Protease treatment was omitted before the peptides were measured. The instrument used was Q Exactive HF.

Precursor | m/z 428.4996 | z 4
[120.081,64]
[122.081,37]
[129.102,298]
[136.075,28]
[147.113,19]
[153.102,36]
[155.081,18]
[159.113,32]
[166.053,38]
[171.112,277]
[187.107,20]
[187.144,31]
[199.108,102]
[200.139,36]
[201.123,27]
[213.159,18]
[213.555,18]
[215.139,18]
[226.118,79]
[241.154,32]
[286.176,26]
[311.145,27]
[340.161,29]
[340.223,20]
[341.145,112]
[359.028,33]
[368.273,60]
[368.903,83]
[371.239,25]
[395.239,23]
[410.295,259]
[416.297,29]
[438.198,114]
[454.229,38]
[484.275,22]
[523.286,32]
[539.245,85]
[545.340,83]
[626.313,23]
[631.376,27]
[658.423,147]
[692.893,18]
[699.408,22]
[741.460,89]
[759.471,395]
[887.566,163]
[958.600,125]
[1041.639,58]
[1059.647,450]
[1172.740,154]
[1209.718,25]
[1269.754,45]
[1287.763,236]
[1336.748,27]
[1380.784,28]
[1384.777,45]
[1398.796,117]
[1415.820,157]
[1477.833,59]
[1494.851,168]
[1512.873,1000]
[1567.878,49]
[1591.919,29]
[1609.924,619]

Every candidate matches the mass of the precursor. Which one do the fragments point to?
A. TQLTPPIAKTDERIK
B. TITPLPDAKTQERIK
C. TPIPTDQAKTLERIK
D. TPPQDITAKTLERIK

TPPQDITAKTLERIK, candidate D. Count of matched b and y ions: 4 for A, 5 for B, 10 for C and 15 for D.

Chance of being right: 99%
Assignments:
y1-H2O	129.102
y1	147.113
a2	171.112
internal IT-CO	187.144
b2	199.108
y3-NH3(2+)	200.139
internal IT	215.139
internal PQ	226.118
internal ITA	286.176
internal PQD	341.145
y3	416.297
internal PPQD	438.198
internal PQDI	454.229
b5	539.245
y4	545.340
internal PQDITA	626.313
y5	658.423
y12-H2O(2+)	699.408
y6-H2O	741.460
y6	759.471
y7	887.566
y8	958.600
y9-H2O	1041.639
y9	1059.647
y10	1172.740
y11-H2O	1269.754
y11	1287.763
y12-NH3	1398.796
y12	1415.820
y13-H2O	1494.851
y13	1512.873
y14-H2O	1591.919
y14	1609.924